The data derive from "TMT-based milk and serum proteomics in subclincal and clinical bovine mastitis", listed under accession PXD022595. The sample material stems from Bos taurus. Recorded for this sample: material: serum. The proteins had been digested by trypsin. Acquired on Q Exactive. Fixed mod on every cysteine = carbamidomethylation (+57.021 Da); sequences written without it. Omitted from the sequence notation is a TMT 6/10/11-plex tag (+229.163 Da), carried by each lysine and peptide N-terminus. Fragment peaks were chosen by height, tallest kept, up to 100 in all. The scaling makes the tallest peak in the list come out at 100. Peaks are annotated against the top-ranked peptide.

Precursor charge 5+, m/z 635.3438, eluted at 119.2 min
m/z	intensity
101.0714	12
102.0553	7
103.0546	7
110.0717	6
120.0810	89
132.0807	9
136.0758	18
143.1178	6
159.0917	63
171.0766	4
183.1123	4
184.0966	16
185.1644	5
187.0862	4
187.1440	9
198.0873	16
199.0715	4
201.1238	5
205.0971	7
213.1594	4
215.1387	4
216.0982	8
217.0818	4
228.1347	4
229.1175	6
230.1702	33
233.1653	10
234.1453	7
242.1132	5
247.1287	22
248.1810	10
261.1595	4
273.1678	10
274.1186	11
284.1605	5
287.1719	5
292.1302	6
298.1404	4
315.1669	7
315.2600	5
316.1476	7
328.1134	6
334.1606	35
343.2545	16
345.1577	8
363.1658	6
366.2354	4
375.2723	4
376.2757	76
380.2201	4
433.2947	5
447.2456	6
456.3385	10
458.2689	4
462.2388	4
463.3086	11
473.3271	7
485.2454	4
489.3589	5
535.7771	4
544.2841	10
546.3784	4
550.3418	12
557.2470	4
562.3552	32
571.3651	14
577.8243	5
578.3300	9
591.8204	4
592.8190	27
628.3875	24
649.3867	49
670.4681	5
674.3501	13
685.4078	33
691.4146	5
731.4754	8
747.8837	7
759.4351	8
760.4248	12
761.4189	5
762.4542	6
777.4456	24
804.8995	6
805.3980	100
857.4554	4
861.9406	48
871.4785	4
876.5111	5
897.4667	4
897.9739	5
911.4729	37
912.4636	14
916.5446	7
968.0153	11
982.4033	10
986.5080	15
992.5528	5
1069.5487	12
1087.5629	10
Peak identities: 376.28 [y1]; 562.36 [y2]; 649.39 [y3]; 777.45 [y4]; 876.51 [y5]; 343.25 [b1]; 456.34 [b2]; 628.39 [b4]; 458.27 [b6++]; 592.82 [b9++]; 674.35 [b10++]; 747.88 [b11++]; 805.40 [b12++]; 861.94 [b13++]; 911.47 [b14++]; 968.02 [b15++]; 273.17 [y2-NH3++]; 759.44 [y4-H2O]; 760.42 [y4-NH3]; 380.22 [y4-H2O++]; 315.26 [a1]; 185.16 [int. LV-CO]; 198.09 [int. QS-H2O]; 201.12 [int. DL-CO]; 205.10 [int. FG]; 213.16 [int. LV]; 216.10 [int. QS]; 228.13 [int. VQ]; 229.12 [int. DL]; 233.17 [int. LF-CO]; 261.16 [int. LF]; 274.12 [int. SW]; 292.13 [int. FGS]; 315.17 [int. VQS]; 363.17 [int. FGSA]; 101.07 [imm Q]; 120.08 [imm F]; 136.08 [imm Y]; 159.09 [imm W]; 230.17 [intact tag]
Candidate: ILGDMRPGDYFDLVLFGSAVQSWK (98%)
Modified residues: only the fixed ones
Elemental formula: C142[13C]8H228N32[15N]2O39S
Error: -0.2 ppm
Share of listed intensity explained: 64%
Cleavages seen: 16 of 23
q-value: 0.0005
Source protein: Inter-alpha-trypsin inhibitor heavy chain H1 (ITIH1, Q0VCM5)
Position in protein: 313-336